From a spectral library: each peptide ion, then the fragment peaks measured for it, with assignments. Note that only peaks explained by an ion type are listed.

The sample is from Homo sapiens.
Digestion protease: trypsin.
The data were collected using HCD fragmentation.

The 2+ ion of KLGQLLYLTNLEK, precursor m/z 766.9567
129.103[100.0] y1-H2O
1291.730[47.3] y11
147.113[40.5] y1
880.480[38.3] y7
993.567[34.1] y8
758.449[27.1] prec-NH3²⁺
1106.658[26.6] y9
604.335[24.7] y5
258.146[24.4] y2-H2O
1404.835[24.3] y12
136.076[21.8] imm. Y
299.173[21.0] int LGQ
653.436[20.2] b6
130.087[19.9] y1-NH3
717.415[19.7] y6
276.158[19.3] y2
1144.670[17.1] b10
1257.763[16.3] b11
540.354[14.6] b5
816.503[14.2] b7
242.186[13.0] b2
1030.632[12.5] b9
389.242[12.3] y3
215.139[11.3] int LT
1127.656[11.2] b10-NH3
503.288[11.1] y4
512.361[10.8] a5
243.134[7.5] int LE
587.299[7.0] y5-NH3
216.098[6.8] int TN
1386.806[6.8] b12
187.144[6.6] int LT-CO
412.259[6.1] int LGQL
862.460[5.8] y7-H2O
329.183[5.6] int LTN
Confidence: 99%

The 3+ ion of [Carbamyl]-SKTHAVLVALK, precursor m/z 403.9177
713.492[100.0] y7
476.303[84.0] y9²⁺
430.302[80.7] y4
331.234[75.9] y3
543.387[69.8] y5
551.257[65.3] b5-NH3
425.779[61.8] y8²⁺
260.197[58.7] y2
650.325[50.6] b6-NH3
642.457[40.9] y6
284.197[38.4] int AVL
763.407[37.0] b7-NH3
242.113[23.9] b2-NH3
310.149[22.1] int THA
249.124[21.6] b4²⁺
568.281[19.3] b5
276.134[18.4] b5-NH3²⁺
497.244[16.3] b4
409.218[15.2] int THAV
Confidence: 98%

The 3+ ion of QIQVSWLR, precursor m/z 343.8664
474.283[100.0] y3
288.203[67.6] y2
175.119[54.9] y1
561.315[54.9] y4
159.092[47.7] imm. W
370.209[44.3] b3
352.198[33.6] b3-H2O
101.071[29.4] a1
353.182[26.0] b3-NH3
242.150[22.6] b2
214.155[18.2] a2
225.124[17.3] b2-NH3
271.177[15.3] y2-NH3
224.139[14.3] b2-H2O
451.266[11.4] y7²⁺
543.304[10.8] y4-H2O
229.132[9.8] y3-NH3²⁺
272.176[8.9] int WL-CO
158.092[8.9] y1-NH3
274.119[8.7] int SW
246.124[8.3] int SW-CO
457.257[5.7] y3-NH3
469.276[5.1] b4
300.171[4.5] int WL
228.134[2.7] int QV
256.108[2.6] int SW-H2O
660.380[2.1] y5
200.140[2.0] int QV-CO
Confidence: 99%

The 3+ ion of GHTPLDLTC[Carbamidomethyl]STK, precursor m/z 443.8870
596.270[100.0] y5
495.222[87.2] y4
296.134[65.0] b3
195.087[55.7] b2
621.298[37.9] b6
603.287[30.7] b6-H2O
709.355[28.6] y6
335.191[27.0] y3
824.380[25.2] y7
129.102[24.0] y1-H2O
147.113[23.6] y1
201.123[19.5] int LD-CO
248.160[17.2] y2
130.087[17.2] y1-NH3
278.123[15.5] b3-H2O
806.363[12.4] y7-H2O
506.274[12.3] b5
716.373[12.2] b7-H2O
298.639[12.1] y5²⁺
488.258[10.3] b5-H2O
427.218[9.9] int TPLD
734.382[9.4] b7
691.345[9.0] y6-H2O
437.883[8.6] prec-H2O³⁺
167.093[8.1] a2
215.138[8.0] int LT
393.189[7.9] b4
230.149[7.9] y2-H2O
326.170[7.5] int PLD
262.084[7.1] int TC[Carbamidomethyl]
355.180[6.9] y6²⁺
508.759[6.8] y9-H2O²⁺
110.071[6.6] imm. H
229.117[6.5] int LD
349.118[5.4] int TC[Carbamidomethyl]S
187.144[4.0] int LT-CO
409.211[4.0] b8-H2O²⁺
197.127[3.9] int LT-H2O
Confidence: 99%

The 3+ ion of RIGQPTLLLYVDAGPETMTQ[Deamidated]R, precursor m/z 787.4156
920.414[100.0] y8
1106.480[69.4] y10
992.628[67.6] b9
863.393[62.2] y7
879.543[56.6] b8
1155.685[38.7] b10
991.453[38.3] y9
1205.546[30.1] y11
440.276[27.1] b8²⁺
496.816[27.0] b9²⁺
766.462[26.6] b7
432.201[20.5] y7²⁺
1368.611[20.3] y12
637.297[19.4] y5
578.352[16.4] b10²⁺
1497.848[14.5] b14
374.728[13.3] b7-H2O²⁺
455.272[13.1] b4
227.103[12.0] int PE
199.108[11.4] int PT
378.165[9.9] int YVD
Confidence: 99%